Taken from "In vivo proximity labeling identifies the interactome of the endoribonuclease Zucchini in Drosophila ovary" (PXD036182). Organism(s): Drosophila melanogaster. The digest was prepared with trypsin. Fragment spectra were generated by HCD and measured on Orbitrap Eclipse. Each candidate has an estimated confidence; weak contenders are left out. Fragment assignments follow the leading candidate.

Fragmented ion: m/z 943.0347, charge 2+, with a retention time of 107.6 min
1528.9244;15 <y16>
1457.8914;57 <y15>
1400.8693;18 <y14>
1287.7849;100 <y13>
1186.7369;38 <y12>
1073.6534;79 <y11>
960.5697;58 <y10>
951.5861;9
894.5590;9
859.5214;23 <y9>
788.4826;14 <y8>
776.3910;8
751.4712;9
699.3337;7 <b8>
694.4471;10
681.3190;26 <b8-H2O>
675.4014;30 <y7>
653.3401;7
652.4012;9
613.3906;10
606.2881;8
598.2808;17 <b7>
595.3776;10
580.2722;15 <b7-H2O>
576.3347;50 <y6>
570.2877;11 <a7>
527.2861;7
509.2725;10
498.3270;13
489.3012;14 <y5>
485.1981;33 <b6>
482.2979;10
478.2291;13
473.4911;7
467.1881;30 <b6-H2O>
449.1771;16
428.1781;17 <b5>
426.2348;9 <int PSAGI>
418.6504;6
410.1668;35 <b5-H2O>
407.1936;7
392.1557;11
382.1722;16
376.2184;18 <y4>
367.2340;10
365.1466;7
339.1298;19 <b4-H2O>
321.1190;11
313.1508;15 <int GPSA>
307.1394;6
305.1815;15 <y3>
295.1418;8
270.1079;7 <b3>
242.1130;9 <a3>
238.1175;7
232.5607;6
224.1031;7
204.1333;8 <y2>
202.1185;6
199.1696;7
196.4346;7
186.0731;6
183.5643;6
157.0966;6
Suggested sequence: DGPSAGITIITALVSLATGK
Match confidence: confident
PTMs: none
Molecular formula: C83H145N21O28
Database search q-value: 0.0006
Protein match: Lon protease homolog, mitochondrial (Lon, Q7KUT2)
Species: Drosophila melanogaster
Observed mass: 1884.055 Da